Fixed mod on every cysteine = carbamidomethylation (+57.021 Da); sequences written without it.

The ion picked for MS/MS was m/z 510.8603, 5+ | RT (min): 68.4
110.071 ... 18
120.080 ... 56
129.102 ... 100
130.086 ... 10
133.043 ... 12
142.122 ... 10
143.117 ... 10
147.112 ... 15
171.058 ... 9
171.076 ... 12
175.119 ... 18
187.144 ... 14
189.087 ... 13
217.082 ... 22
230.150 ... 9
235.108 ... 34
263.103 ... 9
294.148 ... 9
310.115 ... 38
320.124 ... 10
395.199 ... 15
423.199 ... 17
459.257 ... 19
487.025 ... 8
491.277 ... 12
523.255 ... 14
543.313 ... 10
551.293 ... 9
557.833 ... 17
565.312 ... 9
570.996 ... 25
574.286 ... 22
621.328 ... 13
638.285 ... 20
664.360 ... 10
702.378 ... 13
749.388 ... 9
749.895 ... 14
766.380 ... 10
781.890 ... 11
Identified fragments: {"147.112": "y1 +K", "294.148": "y2 +M[+15.9949]", "395.199": "y3 +T", "523.255": "y5 +GA", "638.285": "y6 +D", "766.380": "y7 +K", "310.115": "b3 +DGH", "423.199": "b4 +I", "551.293": "b5 +K", "129.102": "y1-H2O", "130.086": "y1-NH3", "230.150": "y2-CH4SO", "459.257": "y5-CH4SO", "574.286": "y6-CH4SO", "702.378": "y7-CH4SO", "320.124": "int. DFG", "110.071": "Imm-H", "120.080": "Imm-F", "133.043": "Imm-C(cam)"}
Best match: DGHIKITDFGLCKEGIKDGATM[+15.9949]K (90%)
Modified residues: oxidation on M22
Molecular formula: C109H180N30O36S2
Calculated mass: 2549.2618 Da
Error: +1.3 ppm
Intensity explained: 59%
Bond coverage: 9 of 22
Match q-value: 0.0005
Protein's organism: Homo sapiens
Neutral mass: 2549.265 Da
Stretches of unproven order: D1-H3, I6-I16, G19-A20

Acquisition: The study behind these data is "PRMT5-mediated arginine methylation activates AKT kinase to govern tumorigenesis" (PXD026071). The material is from Homo sapiens. Sample conditions: strain: HEK293T; material: cells; genotype: HA-AKT1 overexpression; time: 48 h post transfection; extract: HA immunoprecipitation, AKT1 gel band. Protease: trypsin. Spectra were acquired by HCD fragmentation; the instrument was Orbitrap Fusion Lumos.